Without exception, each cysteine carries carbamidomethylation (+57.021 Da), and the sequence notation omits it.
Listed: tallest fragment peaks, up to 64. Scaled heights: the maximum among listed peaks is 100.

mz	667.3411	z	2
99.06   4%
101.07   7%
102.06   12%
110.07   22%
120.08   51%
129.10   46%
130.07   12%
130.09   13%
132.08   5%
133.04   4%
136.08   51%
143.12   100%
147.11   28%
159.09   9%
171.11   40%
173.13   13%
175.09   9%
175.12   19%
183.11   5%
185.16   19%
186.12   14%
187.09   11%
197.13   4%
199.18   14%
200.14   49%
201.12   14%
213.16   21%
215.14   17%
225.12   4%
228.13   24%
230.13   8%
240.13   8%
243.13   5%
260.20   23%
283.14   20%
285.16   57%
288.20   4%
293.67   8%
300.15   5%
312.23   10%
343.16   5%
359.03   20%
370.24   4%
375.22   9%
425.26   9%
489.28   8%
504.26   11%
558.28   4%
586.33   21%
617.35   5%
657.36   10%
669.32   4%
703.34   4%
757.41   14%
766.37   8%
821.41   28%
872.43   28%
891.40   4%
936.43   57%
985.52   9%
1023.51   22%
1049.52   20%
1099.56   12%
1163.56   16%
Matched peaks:
- 147.11: y1 +K
- 260.20: y2 +L
- 375.22: y3 +D
- 504.26: y4 +E
- 617.35: y5 +L
- 821.41: y7 +GM(ox)
- 936.43: y8 +D
- 1049.52: y9 +L
- 1163.56: y10 +N
- 171.11: b2 +GI
- 285.16: b3 +N
- 129.10: y1-18
- 130.09: y1-17
- 872.43: y8-64
- 985.52: y9-64
- 1099.56: y10-64
- 143.12: a2
- 343.16: int. NLD
- 102.06: immonium E
Possible sequences:
1. GINLDGM(ox)LEDLK (confidence 90%)
Mods: oxidation on M7
Formula: C56H96N14O21S
Calculated monoisotopic mass: 1332.6595 Da
Error: +6.1 ppm
Matched intensity: 46%
Source protein: Aspartate aminotransferase (100120655, A0A7M7HB28)
Position in protein: 161-172
Protein's organism: Nasonia vitripennis
Neutral mass: 1332.668 Da

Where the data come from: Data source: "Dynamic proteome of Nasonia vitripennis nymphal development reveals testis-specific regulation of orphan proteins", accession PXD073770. The material is from Nasonia vitripennis. The proteins underwent trypsin digestion. Mass spectrometer: Q Exactive HF.